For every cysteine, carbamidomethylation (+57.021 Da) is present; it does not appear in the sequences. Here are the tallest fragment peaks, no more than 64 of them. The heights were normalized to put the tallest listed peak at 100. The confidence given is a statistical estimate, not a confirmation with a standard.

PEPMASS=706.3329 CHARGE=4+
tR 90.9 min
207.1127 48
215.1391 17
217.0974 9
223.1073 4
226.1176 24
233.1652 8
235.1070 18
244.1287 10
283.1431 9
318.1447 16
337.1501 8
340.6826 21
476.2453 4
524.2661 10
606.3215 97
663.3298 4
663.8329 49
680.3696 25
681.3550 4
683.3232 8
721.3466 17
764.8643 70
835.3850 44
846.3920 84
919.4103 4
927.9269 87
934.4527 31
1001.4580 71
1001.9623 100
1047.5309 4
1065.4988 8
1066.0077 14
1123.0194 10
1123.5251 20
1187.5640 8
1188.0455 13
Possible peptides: {"FSTLEDKFYYSDDFLVGDRYWR": "99%"}
Modified residues: none
Intensity explained: 92%
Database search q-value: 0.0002
Source protein: F9D12.8 protein (F9D12.8, O81493)
Residues: 222-243
Measured neutral mass: 2821.302 Da
Ion assignments: 207.1127: a2; 215.1391: int. TL; 217.0974: b2-H2O; 235.1070: b2; 244.1287: int. DK; 318.1447: b3-H2O; 340.6826: y4++; 476.2453: y7++; 524.2661: y3; 606.3215: y9++; 663.3298: y4-NH3; 663.8329: y10++; 680.3696: y4; 721.3466: y11++; 764.8643: y12++; 835.3850: y6-NH3; 846.3920: y13++; 919.4103: y14-NH3++; 927.9269: y14++; 934.4527: y7-NH3; 1001.4580: y15++; 1001.9623: y15++ M+1; 1047.5309: y8-NH3; 1065.4988: y16++; 1066.0077: y16++ M+1; 1123.0194: y17++; 1123.5251: y17++ M+1; 1187.5640: y18++

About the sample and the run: Sample organism: Arabidopsis thaliana. Conditions of this sample: strain: Col-0; material: roots; treatment: naphthyl acetic acid; dose: 5 µM; time: 3 days after treatment (17 days growth); medium: 0.3x Murashige and Skoog, 1% sucrose, liquid; extract: anti-GFP co-immunoprecipitation of crosslinked microsomes. Proteolytic enzyme: trypsin. Recorded on Q Exactive.